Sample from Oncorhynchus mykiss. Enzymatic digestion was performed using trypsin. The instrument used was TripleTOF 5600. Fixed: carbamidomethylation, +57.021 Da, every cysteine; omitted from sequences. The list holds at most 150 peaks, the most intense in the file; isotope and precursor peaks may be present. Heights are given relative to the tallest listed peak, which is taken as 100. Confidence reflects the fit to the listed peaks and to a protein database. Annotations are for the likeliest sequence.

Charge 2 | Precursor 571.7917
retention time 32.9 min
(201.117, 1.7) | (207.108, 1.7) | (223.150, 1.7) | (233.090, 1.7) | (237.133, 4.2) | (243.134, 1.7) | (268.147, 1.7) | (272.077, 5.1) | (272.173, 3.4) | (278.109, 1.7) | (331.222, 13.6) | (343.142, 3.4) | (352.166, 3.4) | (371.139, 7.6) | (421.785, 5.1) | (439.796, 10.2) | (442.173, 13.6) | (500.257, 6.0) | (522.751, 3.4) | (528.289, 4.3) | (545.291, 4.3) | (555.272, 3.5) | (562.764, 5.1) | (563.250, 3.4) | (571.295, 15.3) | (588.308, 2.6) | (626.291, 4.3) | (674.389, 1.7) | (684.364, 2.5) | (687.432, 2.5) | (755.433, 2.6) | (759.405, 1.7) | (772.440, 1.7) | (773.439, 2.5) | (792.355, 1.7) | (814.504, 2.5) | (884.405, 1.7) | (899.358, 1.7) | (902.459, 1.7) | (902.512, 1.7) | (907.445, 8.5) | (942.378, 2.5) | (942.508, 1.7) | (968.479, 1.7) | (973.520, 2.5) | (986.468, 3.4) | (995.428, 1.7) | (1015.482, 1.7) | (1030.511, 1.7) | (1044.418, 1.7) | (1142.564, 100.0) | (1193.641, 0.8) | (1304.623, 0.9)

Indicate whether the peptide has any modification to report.
Yes, as follows: cyclisation to pyroglutamate on the N-terminus.

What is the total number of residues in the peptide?
10 amino acid residues.

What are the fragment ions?
b4 442.173; y2 331.222; b3 371.139; y4-17 500.257; b6 626.291; a3 343.142; y7 772.440; b9 968.479

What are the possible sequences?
{"(pyro)-QCVAIAADRR": "confident, 98%"}